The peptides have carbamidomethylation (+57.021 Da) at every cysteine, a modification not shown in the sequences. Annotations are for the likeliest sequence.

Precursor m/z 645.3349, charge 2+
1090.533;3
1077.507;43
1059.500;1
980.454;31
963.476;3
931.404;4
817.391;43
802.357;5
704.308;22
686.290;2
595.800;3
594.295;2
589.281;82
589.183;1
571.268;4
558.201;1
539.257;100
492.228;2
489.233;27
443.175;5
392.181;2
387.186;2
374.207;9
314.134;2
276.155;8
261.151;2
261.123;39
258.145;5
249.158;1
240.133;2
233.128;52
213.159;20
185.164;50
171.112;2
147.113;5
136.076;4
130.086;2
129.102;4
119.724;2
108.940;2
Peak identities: 539.257 y9++, 589.281 y5, 233.128 PY-CO internal, 185.164 a2, 817.391 y7, 1077.507 y9, 261.123 PY internal, 980.454 y8, 489.233 PYLD internal, 704.308 y6, 213.159 b2, 374.207 LPY internal, 276.155 y2, 147.113 y1, 258.145 y2-H2O, 443.175 PSEE internal, 571.268 y5-H2O, 136.076 imm(Y), 129.102 y1-H2O, 595.800 y10++, 387.186 y3-H2O, 492.228 y4, 130.086 y1-NH3, 392.181 YLD internal, 314.134 PSE internal, 1059.500 y9-H2O
Best candidate: VLPYLDPSEEK (0.99)
Modifications: none; Theoretical neutral mass: 1288.6551 Da; Order not fixed by the main ion series: S8-E9

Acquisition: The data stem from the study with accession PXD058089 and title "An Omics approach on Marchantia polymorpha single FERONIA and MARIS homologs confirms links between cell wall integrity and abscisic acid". The biological source of the sample is Marchantia polymorpha. Protease: trypsin. The mass spectrometer used was Q Exactive Plus, with HCD as the fragmentation method.